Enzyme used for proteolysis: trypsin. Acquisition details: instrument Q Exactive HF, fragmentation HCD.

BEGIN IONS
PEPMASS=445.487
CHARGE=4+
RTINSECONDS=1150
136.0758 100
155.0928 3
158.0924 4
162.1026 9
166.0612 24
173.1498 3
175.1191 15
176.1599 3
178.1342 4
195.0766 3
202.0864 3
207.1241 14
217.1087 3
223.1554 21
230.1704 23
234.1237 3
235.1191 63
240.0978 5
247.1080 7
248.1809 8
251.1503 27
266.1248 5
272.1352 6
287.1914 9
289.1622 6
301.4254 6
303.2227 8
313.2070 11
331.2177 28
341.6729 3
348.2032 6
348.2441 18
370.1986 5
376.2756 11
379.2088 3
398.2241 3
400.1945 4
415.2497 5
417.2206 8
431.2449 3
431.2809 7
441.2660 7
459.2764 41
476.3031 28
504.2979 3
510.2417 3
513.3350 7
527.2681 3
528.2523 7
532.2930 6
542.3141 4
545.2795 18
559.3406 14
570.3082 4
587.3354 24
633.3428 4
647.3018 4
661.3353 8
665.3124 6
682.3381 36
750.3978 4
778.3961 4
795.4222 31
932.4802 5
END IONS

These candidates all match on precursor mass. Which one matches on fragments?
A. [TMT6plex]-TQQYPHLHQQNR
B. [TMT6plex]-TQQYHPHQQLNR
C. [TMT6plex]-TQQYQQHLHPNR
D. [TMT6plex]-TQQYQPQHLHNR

A - [TMT6plex]-TQQYPHLHQQNR. Count the b and y ions that match: 12 for A, 8 for B, 6 for C and 6 for D.

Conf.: 0.99
Annotated peaks: 136.0758 [imm(Y)], 158.0924 [y1-NH3], 175.1191 [y1], 207.1241 [PH-CO internal], 223.1554 [HL-CO internal], 230.1704 [tag ion], 235.1191 [PH internal], 251.1503 [HL internal], 266.1248 [HQ internal], 272.1352 [y2-NH3], 289.1622 [y2], 303.2227 [a1], 331.2177 [b1], 341.6729 [y5++], 348.2032 [PHL internal], 379.2088 [LHQ internal], 400.1945 [y3-NH3], 417.2206 [y3], 431.2809 [a2], 441.2660 [b2-H2O], 459.2764 [b2], 527.2681 [y4-H2O], 528.2523 [y4-NH3], 545.2795 [y4], 559.3406 [a3], 570.3082 [b3-NH3], 587.3354 [b3], 665.3124 [y5-NH3], 682.3381 [y5], 750.3978 [b4], 778.3961 [y6-NH3], 795.4222 [y6], 932.4802 [y7]